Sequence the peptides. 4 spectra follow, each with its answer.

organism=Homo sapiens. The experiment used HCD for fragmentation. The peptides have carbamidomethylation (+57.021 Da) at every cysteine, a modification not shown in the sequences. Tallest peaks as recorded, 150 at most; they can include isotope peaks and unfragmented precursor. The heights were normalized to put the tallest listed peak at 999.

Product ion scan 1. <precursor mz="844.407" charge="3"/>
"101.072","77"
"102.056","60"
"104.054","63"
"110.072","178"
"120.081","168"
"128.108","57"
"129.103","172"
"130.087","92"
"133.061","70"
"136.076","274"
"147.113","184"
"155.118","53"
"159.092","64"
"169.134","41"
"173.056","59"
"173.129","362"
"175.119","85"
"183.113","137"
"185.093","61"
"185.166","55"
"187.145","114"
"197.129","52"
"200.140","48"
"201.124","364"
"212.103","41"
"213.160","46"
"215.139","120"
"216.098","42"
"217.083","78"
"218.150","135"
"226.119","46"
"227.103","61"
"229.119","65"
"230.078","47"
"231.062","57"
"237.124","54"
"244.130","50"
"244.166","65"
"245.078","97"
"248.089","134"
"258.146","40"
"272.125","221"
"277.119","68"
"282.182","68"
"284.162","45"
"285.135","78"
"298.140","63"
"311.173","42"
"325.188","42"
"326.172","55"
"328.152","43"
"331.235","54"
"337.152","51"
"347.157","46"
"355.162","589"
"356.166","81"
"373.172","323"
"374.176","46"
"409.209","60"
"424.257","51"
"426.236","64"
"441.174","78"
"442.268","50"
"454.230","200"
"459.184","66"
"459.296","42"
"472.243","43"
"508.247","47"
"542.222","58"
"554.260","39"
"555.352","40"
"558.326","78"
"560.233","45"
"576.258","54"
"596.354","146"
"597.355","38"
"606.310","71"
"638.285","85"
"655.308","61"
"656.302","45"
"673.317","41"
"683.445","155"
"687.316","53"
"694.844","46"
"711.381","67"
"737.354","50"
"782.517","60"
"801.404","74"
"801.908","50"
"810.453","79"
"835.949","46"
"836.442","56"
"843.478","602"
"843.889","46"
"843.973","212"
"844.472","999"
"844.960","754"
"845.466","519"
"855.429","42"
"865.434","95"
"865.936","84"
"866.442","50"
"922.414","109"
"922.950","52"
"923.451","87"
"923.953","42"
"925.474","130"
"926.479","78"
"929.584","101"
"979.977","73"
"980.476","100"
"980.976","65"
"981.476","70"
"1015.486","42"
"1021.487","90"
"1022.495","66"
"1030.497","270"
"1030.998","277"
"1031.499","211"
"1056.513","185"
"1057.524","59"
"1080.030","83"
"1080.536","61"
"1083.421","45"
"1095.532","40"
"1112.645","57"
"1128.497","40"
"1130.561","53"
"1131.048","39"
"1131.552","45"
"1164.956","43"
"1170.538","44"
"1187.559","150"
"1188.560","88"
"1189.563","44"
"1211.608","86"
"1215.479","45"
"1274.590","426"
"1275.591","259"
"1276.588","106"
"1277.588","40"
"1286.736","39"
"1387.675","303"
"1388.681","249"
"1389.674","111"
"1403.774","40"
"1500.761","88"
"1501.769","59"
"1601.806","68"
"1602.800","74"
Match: GDVTVTNDGATILSMMDVDHQIAK
Confidence: firm
Peaks accounted for:
  147.113 y1
  218.150 y2
  331.235 y3
  459.296 y4
  596.354 y5
  711.381 y6
  810.453 y7
  925.474 y8
  1056.513 y9
  1187.559 y10
  1274.590 y11
  1387.675 y12
  1500.761 y13
  1601.806 y14
  801.404 y14^2+
  865.434 y16^2+
  922.950 y17^2+
  979.977 y18^2+
  1030.497 y19^2+
  1080.030 y20^2+
  1130.561 y21^2+
  173.056 b2
  272.125 b3
  373.172 b4
  472.243 b5
  129.103 y1-18
  130.087 y1-17
  200.140 y2-18
  201.124 y2-17
  442.268 y4-17
  1170.538 y10-17
  1021.487 y19-18^2+
  355.162 b4-18
  454.230 b5-18
  244.130 a3
  187.145 int TI-28
  197.129 int TI-18
  215.139 int TI
  216.098 int TN
  230.078 int ND
  101.072 imm(Q)
  104.054 imm(M)
  110.072 imm(H)
  356.166 b4-18 13C
  374.176 b4 13C
  597.355 y5 13C
  801.908 y14^2+ 13C
  865.936 y16^2+ 13C
  866.442 y16^2+ 13C2
  923.451 y17^2+ 13C
  923.953 y17^2+ 13C2
  926.479 y8 13C
  980.476 y18^2+ 13C
  980.976 y18^2+ 13C2
  981.476 y18^2+ 13C3
  1030.998 y19^2+ 13C
  1031.499 y19^2+ 13C2
  1057.524 y9 13C
  1080.536 y20^2+ 13C
  1188.560 y10 13C
  1189.563 y10 13C2
  1275.591 y11 13C
  1276.588 y11 13C2
  1277.588 y11 13C3
  1388.681 y12 13C
  1389.674 y12 13C2
  1501.769 y13 13C
  1602.800 y14 13C

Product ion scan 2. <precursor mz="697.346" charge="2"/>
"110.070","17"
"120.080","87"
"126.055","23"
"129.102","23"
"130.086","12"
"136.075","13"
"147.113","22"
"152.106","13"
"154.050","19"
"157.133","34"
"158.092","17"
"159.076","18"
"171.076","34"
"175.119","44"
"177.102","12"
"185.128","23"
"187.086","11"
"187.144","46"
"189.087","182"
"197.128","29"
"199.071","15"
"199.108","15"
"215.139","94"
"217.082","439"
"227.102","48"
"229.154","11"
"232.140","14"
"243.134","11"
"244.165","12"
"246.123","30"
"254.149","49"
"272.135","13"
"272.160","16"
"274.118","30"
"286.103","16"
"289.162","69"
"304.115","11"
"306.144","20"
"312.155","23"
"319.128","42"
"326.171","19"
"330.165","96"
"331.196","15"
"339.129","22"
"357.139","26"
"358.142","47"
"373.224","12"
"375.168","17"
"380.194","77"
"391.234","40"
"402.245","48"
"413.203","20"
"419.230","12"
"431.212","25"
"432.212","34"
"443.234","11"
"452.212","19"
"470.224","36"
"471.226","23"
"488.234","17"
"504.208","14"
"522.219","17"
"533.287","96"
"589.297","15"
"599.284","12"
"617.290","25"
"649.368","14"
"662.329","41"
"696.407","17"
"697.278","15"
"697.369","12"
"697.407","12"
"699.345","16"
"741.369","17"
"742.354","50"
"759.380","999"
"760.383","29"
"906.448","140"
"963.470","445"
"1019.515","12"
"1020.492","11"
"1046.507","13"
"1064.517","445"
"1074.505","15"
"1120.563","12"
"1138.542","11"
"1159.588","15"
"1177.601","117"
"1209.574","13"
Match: SELTGFPEMLGGR
Confidence: firm
Peaks accounted for:
  175.119 y1
  232.140 y2
  289.162 y3
  402.245 y4
  533.287 y5
  662.329 y6
  759.380 y7
  380.194 y7^2+
  906.448 y8
  963.470 y9
  1064.517 y10
  1177.601 y11
  217.082 b2
  330.165 b3
  431.212 b4
  488.234 b5
  158.092 y1-17
  272.135 y3-17
  741.369 y7-18
  742.354 y7-17
  1046.507 y10-18
  1159.588 y11-18
  199.071 b2-18
  312.155 b3-18
  413.203 b4-18
  470.224 b5-18
  617.290 b6-18
  189.087 a2
  159.076 int TG
  187.144 int LT-28
  197.128 int LT-18
  199.108 int PE-28
  215.139 int LT
  227.102 int PE
  243.134 int EL
  254.149 int LTG-18
  272.160 int LTG
  306.144 int TGF
  358.142 int PEM
  419.230 int LTGF
  471.226 int PEML
  120.080 imm(F)
  760.383 y7 13C

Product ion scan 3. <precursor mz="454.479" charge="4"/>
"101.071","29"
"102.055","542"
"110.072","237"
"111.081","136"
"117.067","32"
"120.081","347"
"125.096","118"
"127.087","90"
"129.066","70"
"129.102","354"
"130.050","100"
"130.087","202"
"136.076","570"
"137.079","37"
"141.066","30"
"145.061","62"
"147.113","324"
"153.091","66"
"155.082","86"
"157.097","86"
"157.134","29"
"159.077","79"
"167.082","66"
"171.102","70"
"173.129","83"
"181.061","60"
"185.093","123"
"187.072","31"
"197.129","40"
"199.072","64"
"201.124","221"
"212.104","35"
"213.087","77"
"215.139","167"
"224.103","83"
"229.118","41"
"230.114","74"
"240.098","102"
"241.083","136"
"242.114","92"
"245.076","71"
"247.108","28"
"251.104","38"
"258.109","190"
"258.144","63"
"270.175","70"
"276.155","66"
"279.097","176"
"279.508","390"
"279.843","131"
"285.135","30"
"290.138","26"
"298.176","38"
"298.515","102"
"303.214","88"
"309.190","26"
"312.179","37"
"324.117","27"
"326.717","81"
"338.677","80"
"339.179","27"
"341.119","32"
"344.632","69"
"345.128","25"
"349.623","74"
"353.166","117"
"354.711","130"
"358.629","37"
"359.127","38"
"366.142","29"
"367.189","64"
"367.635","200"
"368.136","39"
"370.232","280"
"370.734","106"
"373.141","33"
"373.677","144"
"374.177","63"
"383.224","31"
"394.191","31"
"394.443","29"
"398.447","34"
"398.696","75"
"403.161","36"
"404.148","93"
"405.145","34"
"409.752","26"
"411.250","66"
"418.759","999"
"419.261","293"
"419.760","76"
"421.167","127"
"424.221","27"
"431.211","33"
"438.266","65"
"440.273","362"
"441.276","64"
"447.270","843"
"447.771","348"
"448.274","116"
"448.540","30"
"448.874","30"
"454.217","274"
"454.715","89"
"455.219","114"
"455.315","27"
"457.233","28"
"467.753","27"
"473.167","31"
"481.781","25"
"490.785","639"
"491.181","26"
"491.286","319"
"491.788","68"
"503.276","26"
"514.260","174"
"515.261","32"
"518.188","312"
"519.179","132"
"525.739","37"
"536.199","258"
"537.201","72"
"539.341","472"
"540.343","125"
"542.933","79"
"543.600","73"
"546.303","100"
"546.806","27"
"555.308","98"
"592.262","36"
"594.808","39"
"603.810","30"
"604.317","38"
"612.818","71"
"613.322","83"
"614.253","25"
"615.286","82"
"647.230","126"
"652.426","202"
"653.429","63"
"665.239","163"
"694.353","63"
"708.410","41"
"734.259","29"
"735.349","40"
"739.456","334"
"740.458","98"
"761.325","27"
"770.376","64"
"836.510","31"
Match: [Acetyl]-KQEYDESGPSIVHRK
Confidence: good
Peaks accounted for:
  147.113 y1
  303.214 y2
  440.273 y3
  539.341 y4
  270.175 y4^2+
  652.426 y5
  326.717 y5^2+
  739.456 y6
  370.232 y6^2+
  836.510 y7
  418.759 y7^2+
  279.508 y7^3+
  447.270 y8^2+
  298.515 y8^3+
  490.785 y9^2+
  555.308 y10^2+
  612.818 y11^2+
  694.353 y12^2+
  129.102 y1-18
  130.087 y1-17
  409.752 y7-18^2+
  438.266 y8-18^2+
  481.781 y9-18^2+
  546.303 y10-18^2+
  603.810 y11-18^2+
  117.067 int SG-28
  127.087 int GP-28
  145.061 int SG
  155.082 int GP
  157.097 int PS-28
  167.082 int PS-18
  173.129 int SI-28
  185.093 int PS
  201.124 int SI
  224.103 int SGP-18
  230.114 int QE-28
  240.098 int QE-18
  242.114 int SGP
  245.076 int DE
  251.104 int YD-28
  258.109 int QE
  279.097 int YD
  298.176 int PSI
  536.199 int QEYD
  101.071 imm(Q)
  102.055 imm(E)
  110.072 imm(H)
  136.076 imm(Y)
  137.079 imm(Y) 13C
  279.843 y7^3+ 13C
  370.734 y6^2+ 13C
  419.261 y7^2+ 13C
  419.760 y7^2+ 13C2
  441.276 y3 13C
  447.771 y8^2+ 13C
  448.274 y8^2+ 13C2
  491.286 y9^2+ 13C
  491.788 y9^2+ 13C2
  537.201 int QEYD 13C
  540.343 y4 13C
  546.806 y10-18^2+ 13C
  604.317 y11-18^2+ 13C
  613.322 y11^2+ 13C
  653.429 y5 13C
  740.458 y6 13C

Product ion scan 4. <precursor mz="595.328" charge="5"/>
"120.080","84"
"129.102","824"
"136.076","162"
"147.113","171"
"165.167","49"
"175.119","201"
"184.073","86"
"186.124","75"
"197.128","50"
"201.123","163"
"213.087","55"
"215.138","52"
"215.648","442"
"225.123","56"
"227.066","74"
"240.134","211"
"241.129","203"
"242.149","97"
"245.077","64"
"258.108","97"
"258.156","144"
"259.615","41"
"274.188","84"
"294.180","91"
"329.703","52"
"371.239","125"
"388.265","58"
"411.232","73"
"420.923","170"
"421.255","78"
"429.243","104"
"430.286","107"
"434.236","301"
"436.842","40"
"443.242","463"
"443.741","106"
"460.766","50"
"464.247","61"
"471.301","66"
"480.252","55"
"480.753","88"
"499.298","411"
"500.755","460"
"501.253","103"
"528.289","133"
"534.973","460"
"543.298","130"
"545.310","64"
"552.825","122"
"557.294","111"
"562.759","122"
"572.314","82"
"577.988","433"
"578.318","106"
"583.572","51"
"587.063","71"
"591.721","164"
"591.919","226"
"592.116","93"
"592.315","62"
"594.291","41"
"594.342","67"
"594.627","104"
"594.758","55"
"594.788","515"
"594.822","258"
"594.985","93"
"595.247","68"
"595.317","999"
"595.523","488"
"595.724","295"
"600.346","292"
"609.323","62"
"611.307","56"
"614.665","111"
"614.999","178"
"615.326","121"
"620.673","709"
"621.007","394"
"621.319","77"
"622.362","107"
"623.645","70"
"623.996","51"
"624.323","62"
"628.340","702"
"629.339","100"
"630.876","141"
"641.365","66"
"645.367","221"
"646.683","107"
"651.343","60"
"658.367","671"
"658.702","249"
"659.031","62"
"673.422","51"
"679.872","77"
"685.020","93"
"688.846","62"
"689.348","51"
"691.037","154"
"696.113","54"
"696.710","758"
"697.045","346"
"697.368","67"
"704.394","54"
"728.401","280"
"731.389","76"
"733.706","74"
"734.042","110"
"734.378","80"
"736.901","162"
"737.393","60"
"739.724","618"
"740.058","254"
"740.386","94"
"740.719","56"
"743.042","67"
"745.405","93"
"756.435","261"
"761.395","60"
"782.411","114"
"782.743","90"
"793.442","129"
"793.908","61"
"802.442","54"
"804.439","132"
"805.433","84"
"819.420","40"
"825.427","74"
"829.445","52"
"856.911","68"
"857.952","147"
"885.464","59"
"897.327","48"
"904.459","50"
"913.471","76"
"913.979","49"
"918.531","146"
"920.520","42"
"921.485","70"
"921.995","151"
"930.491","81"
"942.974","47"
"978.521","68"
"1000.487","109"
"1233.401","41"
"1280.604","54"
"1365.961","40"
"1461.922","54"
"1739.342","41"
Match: TRLQEKEDLQELNDRLAVYIDRVR
Confidence: firm
Peaks accounted for:
  175.119 y1
  274.188 y2
  430.286 y3
  215.648 y3^2+
  545.310 y4
  329.703 y5^2+
  411.232 y6^2+
  920.520 y7
  460.766 y7^2+
  552.825 y9^2+
  630.876 y10^2+
  420.923 y10^3+
  745.405 y12^2+
  534.973 y13^3+
  577.988 y14^3+
  930.491 y15^2+
  620.673 y15^3+
  658.367 y16^3+
  696.710 y17^3+
  739.724 y18^3+
  782.411 y19^3+
  825.427 y20^3+
  258.156 b2
  371.239 b3
  186.124 b3^2+
  499.298 b4
  628.340 b5
  756.435 b6
  885.464 b7
  443.242 b7^2+
  1000.487 b8
  500.755 b8^2+
  557.294 b9^2+
  621.319 b10^2+
  856.911 b14^2+
  623.645 b15^3+
  685.020 b17^3+
  528.289 y4-17
  641.365 y5-17
  804.439 y6-17
  622.362 y10-17^2+
  679.872 y11-17^2+
  736.901 y12-17^2+
  793.442 y13-17^2+
  857.952 y14-17^2+
  921.485 y15-18^2+
  921.995 y15-17^2+
  978.521 y16-17^2+
  241.129 b2-17
  611.307 b5-17
  434.236 b7-18^2+
  471.301 a4
  600.346 a5
  591.721 prec-18^5+
  591.919 prec-17^5+
  227.066 int ED-18
  242.149 int LQ
  245.077 int ED
  258.108 int QE
  136.076 imm(Y)
  421.255 y10^3+ 13C
  443.741 b7^2+ 13C
  501.253 b8^2+ 13C
  578.318 y14^3+ 13C
  592.116 prec-17^5+ 13C
  592.315 prec-17^5+ 13C2
  621.007 y15^3+ 13C
  629.339 b5 13C
  658.702 y16^3+ 13C
  659.031 y16^3+ 13C2
  697.045 y17^3+ 13C
  740.058 y18^3+ 13C
  740.386 y18^3+ 13C2
  740.719 y18^3+ 13C3
  782.743 y19^3+ 13C